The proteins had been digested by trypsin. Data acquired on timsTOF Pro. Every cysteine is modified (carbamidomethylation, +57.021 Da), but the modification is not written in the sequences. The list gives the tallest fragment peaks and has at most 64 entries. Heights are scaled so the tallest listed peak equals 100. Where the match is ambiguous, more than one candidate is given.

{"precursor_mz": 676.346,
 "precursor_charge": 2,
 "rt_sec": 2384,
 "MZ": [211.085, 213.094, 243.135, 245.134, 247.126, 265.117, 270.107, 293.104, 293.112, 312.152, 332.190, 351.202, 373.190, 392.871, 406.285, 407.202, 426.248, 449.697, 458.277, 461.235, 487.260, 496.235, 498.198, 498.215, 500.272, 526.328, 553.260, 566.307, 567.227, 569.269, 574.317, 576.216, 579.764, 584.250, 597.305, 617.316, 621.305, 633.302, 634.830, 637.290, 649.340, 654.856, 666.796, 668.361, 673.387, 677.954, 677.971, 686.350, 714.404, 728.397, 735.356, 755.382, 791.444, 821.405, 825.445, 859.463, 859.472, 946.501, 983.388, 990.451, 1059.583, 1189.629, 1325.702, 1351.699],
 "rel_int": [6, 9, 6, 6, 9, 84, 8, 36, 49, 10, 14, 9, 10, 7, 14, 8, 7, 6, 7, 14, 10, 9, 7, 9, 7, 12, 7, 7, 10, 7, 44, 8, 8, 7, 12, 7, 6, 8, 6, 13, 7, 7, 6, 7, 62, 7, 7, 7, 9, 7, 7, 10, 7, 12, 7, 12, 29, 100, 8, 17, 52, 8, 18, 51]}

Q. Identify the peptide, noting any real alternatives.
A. YEISWVLEANK, very strong, 99%

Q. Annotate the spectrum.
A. y(3) +ANK 332.190; y(4) +E 461.235; y(5) +L 574.317; y(6) +V 673.387; y(7) +W 859.463; y(8) +S 946.501; y(9) +I 1059.583; b(2) +YE 293.112; a(2) 265.117; internal EI 243.135

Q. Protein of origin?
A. Bacterial ceramide synthase (bcerS, A0A0H3C8X0), residues 350 to 360.